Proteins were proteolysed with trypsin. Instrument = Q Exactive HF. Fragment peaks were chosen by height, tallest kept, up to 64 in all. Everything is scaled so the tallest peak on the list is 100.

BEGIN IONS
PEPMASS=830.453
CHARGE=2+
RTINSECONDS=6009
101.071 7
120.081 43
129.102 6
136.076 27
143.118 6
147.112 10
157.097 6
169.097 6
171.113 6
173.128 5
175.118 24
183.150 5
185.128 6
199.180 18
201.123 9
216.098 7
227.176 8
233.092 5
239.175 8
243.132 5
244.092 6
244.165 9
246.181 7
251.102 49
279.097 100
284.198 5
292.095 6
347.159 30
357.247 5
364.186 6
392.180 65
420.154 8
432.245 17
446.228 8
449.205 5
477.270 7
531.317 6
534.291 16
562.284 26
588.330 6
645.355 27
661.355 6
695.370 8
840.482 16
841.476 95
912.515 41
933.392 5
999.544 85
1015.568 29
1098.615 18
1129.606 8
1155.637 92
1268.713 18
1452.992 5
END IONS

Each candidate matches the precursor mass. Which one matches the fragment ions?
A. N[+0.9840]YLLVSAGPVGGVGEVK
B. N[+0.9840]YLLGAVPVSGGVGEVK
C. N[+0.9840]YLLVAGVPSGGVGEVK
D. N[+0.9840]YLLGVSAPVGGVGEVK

Pick D, N[+0.9840]YLLGVSAPVGGVGEVK. Match counts for b and y ions: 12 for A, 13 for B, 11 for C and 16 for D.

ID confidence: 0.98
Ions assigned: {"129.10": "y1-H2O", "136.08": "Y immonium", "143.12": "int. LG-CO", "147.11": "y1", "157.10": "int. GV", "169.10": "int. AP", "171.11": "int. LG", "199.18": "int. LL-CO", "227.18": "int. LL", "246.18": "y2", "251.10": "a2", "279.10": "b2", "284.20": "int. LLG", "364.19": "a3", "392.18": "b3", "432.25": "y4", "531.32": "y5", "534.29": "a5", "562.28": "b5", "588.33": "y6", "645.36": "y7", "661.36": "b6", "841.48": "y9", "912.52": "y10", "999.54": "y11", "1098.62": "y12", "1155.64": "y13", "1268.71": "y14"}